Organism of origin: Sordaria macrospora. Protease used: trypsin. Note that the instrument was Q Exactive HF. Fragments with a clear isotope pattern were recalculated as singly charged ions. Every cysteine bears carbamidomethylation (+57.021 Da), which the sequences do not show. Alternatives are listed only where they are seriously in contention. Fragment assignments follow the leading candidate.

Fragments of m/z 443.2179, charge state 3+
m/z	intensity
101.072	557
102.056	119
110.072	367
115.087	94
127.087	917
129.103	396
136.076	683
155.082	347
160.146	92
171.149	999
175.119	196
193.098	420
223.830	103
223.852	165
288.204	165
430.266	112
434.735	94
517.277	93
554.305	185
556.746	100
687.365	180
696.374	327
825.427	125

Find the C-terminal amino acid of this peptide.
Residue: arginine (R).

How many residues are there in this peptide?
Peptide length = 12 residues.

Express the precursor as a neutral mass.
First m/z − 1.00728, then × 3: 1326.632 Da.

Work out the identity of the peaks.
101.072 Q immonium | 102.056 E immonium | 110.072 H immonium | 127.087 a2+ | 136.076 Y immonium | 155.082 b2+ | 175.119 y1+ | 288.204 y2+ | 554.305 y4+ | 696.374 y6+ | 825.427 y7+

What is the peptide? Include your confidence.
GPQGYEAAHEIR [secure]

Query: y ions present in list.
y1, y2, y4, y6 and y7.

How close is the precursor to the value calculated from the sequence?
Using the theoretical m/z of 443.2178, one obtains an error of +0.2 ppm.